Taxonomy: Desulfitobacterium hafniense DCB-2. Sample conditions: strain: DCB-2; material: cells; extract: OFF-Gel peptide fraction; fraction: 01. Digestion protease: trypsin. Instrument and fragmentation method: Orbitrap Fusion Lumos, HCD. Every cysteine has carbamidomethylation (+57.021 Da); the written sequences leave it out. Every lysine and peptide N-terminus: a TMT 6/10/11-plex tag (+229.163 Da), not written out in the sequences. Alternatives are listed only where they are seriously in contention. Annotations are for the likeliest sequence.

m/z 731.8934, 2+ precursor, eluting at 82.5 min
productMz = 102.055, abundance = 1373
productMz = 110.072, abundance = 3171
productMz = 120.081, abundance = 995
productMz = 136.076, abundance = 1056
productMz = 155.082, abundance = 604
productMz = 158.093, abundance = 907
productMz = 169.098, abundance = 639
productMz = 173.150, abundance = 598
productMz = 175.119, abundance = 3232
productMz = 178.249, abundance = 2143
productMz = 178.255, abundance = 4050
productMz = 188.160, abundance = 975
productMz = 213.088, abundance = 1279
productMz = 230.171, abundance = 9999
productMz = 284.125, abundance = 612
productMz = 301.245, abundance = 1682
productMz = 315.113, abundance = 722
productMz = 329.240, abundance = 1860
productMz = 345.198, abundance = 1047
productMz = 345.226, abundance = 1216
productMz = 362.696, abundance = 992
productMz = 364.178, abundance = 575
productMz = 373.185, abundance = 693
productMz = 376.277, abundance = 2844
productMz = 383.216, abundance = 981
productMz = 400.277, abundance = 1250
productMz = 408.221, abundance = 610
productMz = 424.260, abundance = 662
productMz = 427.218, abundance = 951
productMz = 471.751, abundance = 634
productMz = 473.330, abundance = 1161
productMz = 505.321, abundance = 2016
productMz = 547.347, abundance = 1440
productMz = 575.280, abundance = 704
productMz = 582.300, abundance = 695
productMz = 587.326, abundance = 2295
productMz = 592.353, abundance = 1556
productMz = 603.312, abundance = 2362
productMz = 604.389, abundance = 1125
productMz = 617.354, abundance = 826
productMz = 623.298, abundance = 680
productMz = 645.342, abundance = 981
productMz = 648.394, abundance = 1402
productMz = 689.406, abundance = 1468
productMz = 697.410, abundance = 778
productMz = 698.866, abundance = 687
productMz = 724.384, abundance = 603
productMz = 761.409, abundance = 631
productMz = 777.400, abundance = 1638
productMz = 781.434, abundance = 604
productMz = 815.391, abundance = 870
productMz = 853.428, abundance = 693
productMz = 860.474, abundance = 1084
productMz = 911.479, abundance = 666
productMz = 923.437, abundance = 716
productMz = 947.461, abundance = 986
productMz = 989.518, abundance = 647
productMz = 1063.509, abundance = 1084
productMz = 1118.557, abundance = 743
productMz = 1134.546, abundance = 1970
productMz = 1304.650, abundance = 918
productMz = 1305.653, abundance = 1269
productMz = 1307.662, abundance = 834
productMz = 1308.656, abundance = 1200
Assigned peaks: 102.06 -> E immonium; 120.08 -> F immonium; 158.09 -> y1-NH3; 175.12 -> y1; 230.17 -> cleaved tag; 301.25 -> a1; 329.24 -> b1; 345.23 -> y3; 400.28 -> b2; 547.35 -> b3; 603.31 -> y5; 648.39 -> b4; 815.39 -> y7; 860.47 -> b6; 989.52 -> b7; 1063.51 -> y9; 1118.56 -> b8; 1134.55 -> y10
Top hit: VAFTPDEEIGR (99%)
Monoisotopic mass: 1461.7666 Da | Precursor mass error: +3.8 ppm | Bond coverage: 8 of 10 | Observed mass: 1461.772 Da | Stretches of unproven order: P5-D6, I9-G10